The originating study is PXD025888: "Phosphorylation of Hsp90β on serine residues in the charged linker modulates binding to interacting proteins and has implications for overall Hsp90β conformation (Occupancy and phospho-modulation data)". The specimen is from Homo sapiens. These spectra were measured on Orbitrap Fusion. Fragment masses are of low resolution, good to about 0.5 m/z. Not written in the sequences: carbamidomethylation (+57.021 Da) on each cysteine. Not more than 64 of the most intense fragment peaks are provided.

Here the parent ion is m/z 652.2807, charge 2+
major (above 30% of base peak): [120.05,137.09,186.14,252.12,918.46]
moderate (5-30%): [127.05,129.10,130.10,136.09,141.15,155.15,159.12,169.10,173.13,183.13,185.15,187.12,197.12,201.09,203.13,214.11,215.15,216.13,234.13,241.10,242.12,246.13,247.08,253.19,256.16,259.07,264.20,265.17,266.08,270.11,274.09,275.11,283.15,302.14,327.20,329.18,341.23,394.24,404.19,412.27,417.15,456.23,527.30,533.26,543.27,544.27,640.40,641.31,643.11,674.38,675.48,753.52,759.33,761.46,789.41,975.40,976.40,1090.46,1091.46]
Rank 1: NVDWDMMEQK[Label:13C(6)15N(2)]
Match confidence: confident
Calculated monoisotopic mass: 1302.5464 Da | From protein: Protein kinase C iota type (PRKCI, P41743) | Protein positions: 524-533 | Protein's organism: Homo sapiens | Observed mass: 1302.547 Da | Stretches of unproven order: N1-V2
Peak identities:
* 186.14 = a(2)
* 137.09 = y(1)-H2O
* 1090.46 = y(8)
* 155.15 = y(1)
* 214.11 = b(2)
* 159.12 = imm W
* 674.38 = y(5)
* 394.24 = y(3)-H2O
* 543.27 = y(4)
* 1091.46 = y(8) isotope
* 975.40 = y(7)
* 412.27 = y(3)
* 789.41 = y(6)
* 283.15 = y(2)
* 329.18 = b(3)
* 197.12 = b(2)-NH3
* 976.40 = y(7) isotope
* 675.48 = y(5) isotope